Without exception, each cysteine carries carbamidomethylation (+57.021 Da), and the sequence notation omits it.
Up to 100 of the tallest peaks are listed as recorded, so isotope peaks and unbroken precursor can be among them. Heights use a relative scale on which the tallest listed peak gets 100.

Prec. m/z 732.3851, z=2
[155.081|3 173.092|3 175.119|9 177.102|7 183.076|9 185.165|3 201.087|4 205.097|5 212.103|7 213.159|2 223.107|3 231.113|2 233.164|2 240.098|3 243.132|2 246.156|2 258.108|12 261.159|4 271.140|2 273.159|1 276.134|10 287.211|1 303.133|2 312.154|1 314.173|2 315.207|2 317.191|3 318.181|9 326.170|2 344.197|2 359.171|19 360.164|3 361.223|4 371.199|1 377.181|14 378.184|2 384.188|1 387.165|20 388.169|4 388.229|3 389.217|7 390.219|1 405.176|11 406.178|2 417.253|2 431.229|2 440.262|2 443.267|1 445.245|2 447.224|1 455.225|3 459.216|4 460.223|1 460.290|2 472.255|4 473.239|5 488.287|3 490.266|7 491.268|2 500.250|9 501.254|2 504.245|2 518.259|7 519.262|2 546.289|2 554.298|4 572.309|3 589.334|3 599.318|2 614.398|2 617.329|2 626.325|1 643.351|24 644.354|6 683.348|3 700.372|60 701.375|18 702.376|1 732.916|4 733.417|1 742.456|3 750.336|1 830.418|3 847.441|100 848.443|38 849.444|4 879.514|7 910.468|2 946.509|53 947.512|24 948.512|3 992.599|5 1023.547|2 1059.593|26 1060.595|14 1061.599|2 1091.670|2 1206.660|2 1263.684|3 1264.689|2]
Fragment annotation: {"175.119": "y1 +R", "246.156": "y2 +A", "317.191": "y3 +A", "388.229": "y4 +A", "643.351": "y7 +PSA", "700.372": "y8 +G", "847.441": "y9 +F", "946.509": "y10 +V", "1059.593": "y11 +L", "1206.660": "y12 +F", "1263.684": "y13 +G", "201.087": "b2 +EA", "258.108": "b3 +G", "405.176": "b4 +F", "518.259": "b5 +L", "617.329": "b6 +V", "626.325": "y7-NH3", "683.348": "y8-NH3", "830.418": "y9-NH3", "183.076": "b2-H2O", "240.098": "b3-H2O", "387.165": "b4-H2O", "500.250": "b5-H2O", "599.318": "b6-H2O", "173.092": "a2", "377.181": "a4", "490.266": "a5", "589.334": "a6", "155.081": "internal GP", "177.102": "internal GF-CO", "185.165": "internal LV-CO", "205.097": "internal GF", "213.159": "internal LV", "233.164": "internal FL-CO", "261.159": "internal FL", "276.134": "internal AGF", "318.181": "internal GFL", "389.217": "internal AGFL", "378.184": "a4 iso1", "388.169": "b4-H2O iso1", "390.219": "internal AGFL iso1", "406.178": "b4 iso1", "491.268": "a5 iso1", "501.254": "b5-H2O iso1", "519.262": "b5 iso1", "644.354": "y7 iso1", "701.375": "y8 iso1", "702.376": "y8 iso2", "848.443": "y9 iso1", "849.444": "y9 iso2", "947.512": "y10 iso1", "948.512": "y10 iso2", "1060.595": "y11 iso1", "1061.599": "y11 iso2", "1264.689": "y13 iso1"}
Ranked matches:
* EAGFLVFGPSAAAAR	0.99
Elemental formula: C67H102N18O19 | Monoisotopic mass: 1462.7569 Da | Share of listed intensity explained: 82% | Cleavages seen: 11 of 14 | Protein: Phosphoribosylamine--glycine ligase (purD, Q5LTR8) | Position in protein: 84-98 | Observed mass: 1462.756 Da | Stretches of unproven order: E1-A2, P9-A11

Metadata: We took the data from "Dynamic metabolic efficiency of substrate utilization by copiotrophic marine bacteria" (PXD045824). Organisms in this study: Alteromonas macleodii and Ruegeria pomeroyi DSS-3. Digestion was done with trypsin. Tandem mass spectra were obtained on Orbitrap Fusion.